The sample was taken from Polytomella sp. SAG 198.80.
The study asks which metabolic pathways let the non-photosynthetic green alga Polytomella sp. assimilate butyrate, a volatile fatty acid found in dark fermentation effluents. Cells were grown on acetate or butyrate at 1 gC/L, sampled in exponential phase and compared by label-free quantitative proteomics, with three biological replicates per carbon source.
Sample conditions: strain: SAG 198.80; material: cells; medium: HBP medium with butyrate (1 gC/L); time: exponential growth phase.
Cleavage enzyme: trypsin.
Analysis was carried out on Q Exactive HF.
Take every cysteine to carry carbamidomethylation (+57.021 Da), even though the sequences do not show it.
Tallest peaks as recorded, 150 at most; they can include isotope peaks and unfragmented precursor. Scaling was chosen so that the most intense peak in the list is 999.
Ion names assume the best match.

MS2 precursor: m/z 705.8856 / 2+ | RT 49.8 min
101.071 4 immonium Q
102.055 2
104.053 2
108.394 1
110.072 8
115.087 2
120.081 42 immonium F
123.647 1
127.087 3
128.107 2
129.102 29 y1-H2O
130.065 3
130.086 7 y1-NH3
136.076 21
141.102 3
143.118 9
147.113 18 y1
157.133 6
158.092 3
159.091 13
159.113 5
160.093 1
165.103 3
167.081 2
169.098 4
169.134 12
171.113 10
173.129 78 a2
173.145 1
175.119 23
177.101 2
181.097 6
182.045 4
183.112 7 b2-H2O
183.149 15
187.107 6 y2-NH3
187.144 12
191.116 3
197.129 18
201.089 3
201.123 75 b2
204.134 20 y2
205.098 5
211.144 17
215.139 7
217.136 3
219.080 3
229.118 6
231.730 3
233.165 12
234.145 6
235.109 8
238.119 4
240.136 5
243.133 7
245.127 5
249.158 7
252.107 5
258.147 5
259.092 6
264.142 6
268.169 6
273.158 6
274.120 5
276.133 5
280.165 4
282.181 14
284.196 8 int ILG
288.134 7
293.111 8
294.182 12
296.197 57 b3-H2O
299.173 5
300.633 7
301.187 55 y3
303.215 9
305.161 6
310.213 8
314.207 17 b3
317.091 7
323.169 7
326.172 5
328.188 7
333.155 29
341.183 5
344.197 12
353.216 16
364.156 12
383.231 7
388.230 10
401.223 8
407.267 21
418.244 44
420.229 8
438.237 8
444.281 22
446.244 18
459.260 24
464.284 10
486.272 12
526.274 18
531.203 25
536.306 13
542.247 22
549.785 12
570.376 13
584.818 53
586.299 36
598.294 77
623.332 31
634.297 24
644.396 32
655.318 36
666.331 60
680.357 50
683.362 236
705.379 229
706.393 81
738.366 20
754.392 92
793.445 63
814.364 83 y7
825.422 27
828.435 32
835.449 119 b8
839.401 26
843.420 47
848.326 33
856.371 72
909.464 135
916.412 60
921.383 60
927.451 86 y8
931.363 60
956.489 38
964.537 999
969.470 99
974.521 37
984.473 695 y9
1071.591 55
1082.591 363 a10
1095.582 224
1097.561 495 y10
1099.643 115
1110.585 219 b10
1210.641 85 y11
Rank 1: LSILGLTDFQPGK and a sodium ion in place of a proton (+21.982 Da), position not fixed by the fragments - high
Neutral mass: 1409.757 Da